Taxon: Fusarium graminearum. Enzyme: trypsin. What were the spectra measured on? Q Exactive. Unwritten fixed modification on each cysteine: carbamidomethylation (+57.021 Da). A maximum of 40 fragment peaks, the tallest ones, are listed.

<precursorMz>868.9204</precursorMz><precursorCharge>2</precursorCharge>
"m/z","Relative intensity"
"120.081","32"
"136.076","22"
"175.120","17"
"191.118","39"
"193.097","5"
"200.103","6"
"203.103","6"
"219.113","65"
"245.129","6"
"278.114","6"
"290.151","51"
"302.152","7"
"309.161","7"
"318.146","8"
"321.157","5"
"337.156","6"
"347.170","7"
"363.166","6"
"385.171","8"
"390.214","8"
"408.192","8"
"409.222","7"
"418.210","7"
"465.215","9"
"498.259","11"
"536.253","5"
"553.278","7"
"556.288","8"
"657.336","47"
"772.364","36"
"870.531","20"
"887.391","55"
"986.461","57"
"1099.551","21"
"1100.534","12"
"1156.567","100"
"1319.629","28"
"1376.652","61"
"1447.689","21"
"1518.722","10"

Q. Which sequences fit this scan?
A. AFAAGYGLVDDTFAYR
Chance of being right: 0.99

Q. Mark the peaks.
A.
ion	m/z
immonium F	120.081
immonium Y	136.076
y1+	175.120
a2+	191.118
AAG internal	200.103
b2+	219.113
GYG internal	278.114
b3+	290.151
y2-NH3+	321.157
FAAG internal	347.170
AAGY internal	363.166
a5+	390.214
y3+	409.222
b5+	418.210
y4+	556.288
y5+	657.336
y6+	772.364
y7+	887.391
y8+	986.461
y9+	1099.551
y10+	1156.567
y11+	1319.629
y12+	1376.652
y13+	1447.689
y14+	1518.722